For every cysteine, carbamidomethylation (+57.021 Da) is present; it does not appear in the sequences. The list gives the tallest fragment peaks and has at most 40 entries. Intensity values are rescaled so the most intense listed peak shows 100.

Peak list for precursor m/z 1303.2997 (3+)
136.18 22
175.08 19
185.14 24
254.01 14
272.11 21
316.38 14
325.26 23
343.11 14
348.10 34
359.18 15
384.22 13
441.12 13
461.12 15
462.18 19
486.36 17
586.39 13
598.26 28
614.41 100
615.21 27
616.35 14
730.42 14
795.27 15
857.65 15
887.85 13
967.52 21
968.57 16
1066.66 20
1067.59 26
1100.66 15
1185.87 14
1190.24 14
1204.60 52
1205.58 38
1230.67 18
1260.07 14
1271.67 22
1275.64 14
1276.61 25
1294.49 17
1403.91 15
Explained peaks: 136.18 imm(Y), 175.08 y1, 185.14 b2, 254.01 b3-18, 272.11 b3, 325.26 b4-18, 343.11 b4, 462.18 a5, 614.41 y5, 615.21 y5 isotope, 857.65 y8, 967.52 b20(2+), 1204.60 y11, 1205.58 y11 isotope, 1275.64 y12, 1403.91 y14
Possible sequences:
- PSSAFASDNAAPAHPNVLDAITAANTGAAPSYGADPITQR - strong, 90%
Formula: C168H259N49O59
Order not shown by the fragments: P1-S2, F5-A20, I21-T26, G27-A28, P30-Y32, G33-D35, P36-Q39

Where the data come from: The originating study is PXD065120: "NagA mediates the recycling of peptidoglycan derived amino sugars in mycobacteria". Sample from Mycolicibacterium smegmatis. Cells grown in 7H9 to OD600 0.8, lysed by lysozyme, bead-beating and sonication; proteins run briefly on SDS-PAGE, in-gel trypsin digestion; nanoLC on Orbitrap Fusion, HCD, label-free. Sample conditions: material: whole cells; medium: Middlebrook 7H9; time: mid-exponential phase (OD600 0.8); genotype: nagA deletion mutant. The protein sample was treated with trypsin for digestion. The mass spectrometer used for acquisition was Orbitrap Fusion. Fragment tolerance: 0.5 m/z.